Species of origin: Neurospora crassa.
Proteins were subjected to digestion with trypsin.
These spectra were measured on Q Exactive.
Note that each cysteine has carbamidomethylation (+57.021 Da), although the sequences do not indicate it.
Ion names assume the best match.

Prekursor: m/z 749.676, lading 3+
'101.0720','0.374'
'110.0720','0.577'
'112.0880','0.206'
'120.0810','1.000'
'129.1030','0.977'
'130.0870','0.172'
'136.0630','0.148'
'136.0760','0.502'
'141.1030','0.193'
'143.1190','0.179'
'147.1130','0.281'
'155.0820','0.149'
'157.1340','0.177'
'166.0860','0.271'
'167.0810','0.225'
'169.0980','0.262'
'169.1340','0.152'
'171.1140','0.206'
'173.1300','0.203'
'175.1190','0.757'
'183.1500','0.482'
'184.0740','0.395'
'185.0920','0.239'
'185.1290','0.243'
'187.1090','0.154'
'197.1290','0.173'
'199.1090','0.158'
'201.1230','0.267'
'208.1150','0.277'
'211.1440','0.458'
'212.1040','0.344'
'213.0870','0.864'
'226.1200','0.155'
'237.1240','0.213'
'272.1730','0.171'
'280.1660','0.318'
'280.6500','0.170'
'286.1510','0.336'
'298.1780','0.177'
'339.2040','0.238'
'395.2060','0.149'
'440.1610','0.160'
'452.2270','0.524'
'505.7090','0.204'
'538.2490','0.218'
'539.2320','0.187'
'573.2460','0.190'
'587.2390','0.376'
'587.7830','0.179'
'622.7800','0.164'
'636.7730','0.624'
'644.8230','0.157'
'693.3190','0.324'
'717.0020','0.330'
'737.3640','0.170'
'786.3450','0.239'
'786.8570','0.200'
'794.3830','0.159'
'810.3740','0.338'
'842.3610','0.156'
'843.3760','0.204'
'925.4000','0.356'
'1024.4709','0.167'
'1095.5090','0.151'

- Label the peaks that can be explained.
  imm. H: 110.0720
imm. R-17: 112.0880
imm. F: 120.0810
imm. Y: 136.0760
y1: 166.0860
y2: 237.1240
b2: 286.1510
b4-98: 452.2270
b8^2+: 505.7090
b9-98^2+: 538.2490
b9^2+: 587.2390
b10-98^2+: 587.7830
b10^2+: 636.7730
b11^2+: 693.3190
b13-98^2+: 737.3640
b13^2+: 786.3450
b14-98^2+: 794.3830
b14^2+: 843.3760

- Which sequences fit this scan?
  REPS[+79.9663]PPHEYVLADNPDIAF (confidence 0.99)